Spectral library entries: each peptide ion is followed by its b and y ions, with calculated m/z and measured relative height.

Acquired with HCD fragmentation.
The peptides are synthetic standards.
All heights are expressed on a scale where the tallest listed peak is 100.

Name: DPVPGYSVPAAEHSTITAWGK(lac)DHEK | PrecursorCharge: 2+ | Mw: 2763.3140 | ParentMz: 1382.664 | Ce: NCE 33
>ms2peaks
147.11 7 = y1
213.09 30 = b2
312.16 24 = b3
413.21 37 = y3
528.24 19 = y4
629.29 16 = b6
716.33 11 = b7
785.38 48 = y6
815.39 17 = b8
891.43 16 = y15^2
971.46 43 = y7
975.47 41 = y17^2
1042.50 31 = y8
1068.52 10 = y19^2
1143.54 45 = y9
1150.05 14 = y20^2
1227.09 100 = y22^2
1256.63 17 = y10
1357.67 16 = y11
1444.71 37 = y12
1581.77 25 = y13
1949.94 78 = y17
//

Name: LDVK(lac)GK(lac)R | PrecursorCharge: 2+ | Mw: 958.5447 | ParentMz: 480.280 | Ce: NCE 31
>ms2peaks
175.12 38 = y1
229.12 60 = b2
293.17 1 = b5^2
316.69 15 = y4^2
328.19 9 = b3
366.22 30 = y5^2
375.24 5 = y2
432.26 100 = y3
528.30 3 = b4
632.37 79 = y4
731.44 68 = y5
785.44 1 = b6
846.47 53 = y6
//

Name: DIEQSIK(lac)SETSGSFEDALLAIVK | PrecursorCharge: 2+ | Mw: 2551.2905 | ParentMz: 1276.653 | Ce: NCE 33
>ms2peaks
147.11 45 = y1
229.12 100 = b2
246.18 38 = y2
358.16 75 = b3
359.27 32 = y3
430.30 67 = y4
486.22 33 = b4
543.39 54 = y5
573.25 40 = b5
656.47 14 = y6
686.34 17 = b6
727.51 24 = y7
842.53 15 = y8
886.45 10 = b7
973.48 12 = b8
1118.65 10 = y10
1262.70 20 = y12
1349.73 15 = y13
1450.78 20 = y14
1579.82 11 = y15
1666.85 28 = y16
1866.97 15 = y17
//

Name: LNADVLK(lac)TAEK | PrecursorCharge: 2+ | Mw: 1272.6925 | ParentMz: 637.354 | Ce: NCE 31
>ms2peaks
147.11 96 = y1
228.13 100 = b2
276.16 25 = y2
299.17 14 = b3
347.19 18 = y3
414.20 32 = b4
430.76 1 = y7^2
448.24 36 = y4
513.27 10 = b5
564.30 2 = b10^2
648.36 48 = y5
761.44 58 = y6
860.51 41 = y7
975.54 35 = y8
1046.57 64 = y9
1160.62 23 = y10
//

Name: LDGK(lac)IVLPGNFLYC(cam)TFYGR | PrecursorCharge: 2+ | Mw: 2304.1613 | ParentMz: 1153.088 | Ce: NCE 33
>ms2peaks
175.12 24 = y1
229.12 18 = b2
232.14 9 = y2
286.14 8 = b3
395.20 12 = y3
486.26 100 = b4
540.31 5 = b10^2
542.27 8 = y4
599.34 23 = b5
643.32 5 = y5
698.41 11 = b6
//

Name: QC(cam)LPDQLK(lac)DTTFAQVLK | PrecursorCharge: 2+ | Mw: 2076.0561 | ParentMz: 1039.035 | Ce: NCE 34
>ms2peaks
147.11 84 = y1
260.20 69 = y2
359.27 31 = y3
487.32 27 = y4
705.43 24 = y6
806.48 31 = y7
838.45 23 = y14^2
907.52 31 = y8
975.01 25 = y16^2
1022.55 92 = y9
1222.67 100 = y10
1335.75 34 = y11
1519.71 72 = b12
1675.89 89 = y14
//

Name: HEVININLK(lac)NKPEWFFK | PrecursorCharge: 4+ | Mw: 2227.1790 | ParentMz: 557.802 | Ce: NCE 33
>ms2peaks
147.11 28 = y1
240.13 5 = b4^2
267.11 49 = b2
294.18 32 = y2
297.16 8 = b5^2
353.70 3 = b6^2
366.18 64 = b3
427.22 5 = y6^2
441.25 12 = y3
470.26 5 = y10^3
479.26 47 = b4
548.28 9 = y8^2
593.30 100 = b5
627.33 18 = y4
648.34 31 = y9^2
704.88 24 = y10^2
706.39 18 = b6
756.37 4 = y5
761.91 28 = y11^2
820.43 8 = b7
853.42 63 = y6
981.52 11 = y7
1095.56 17 = y8
1295.68 8 = y9
//

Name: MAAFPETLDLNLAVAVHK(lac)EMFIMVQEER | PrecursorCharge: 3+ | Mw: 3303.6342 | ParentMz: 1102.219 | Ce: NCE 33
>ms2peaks
175.12 39 = y1
861.42 64 = b8
976.44 24 = b9
1089.53 43 = b10
1203.57 100 = b11
1486.76 46 = b14
1511.72 18 = y11
1557.80 23 = b15
//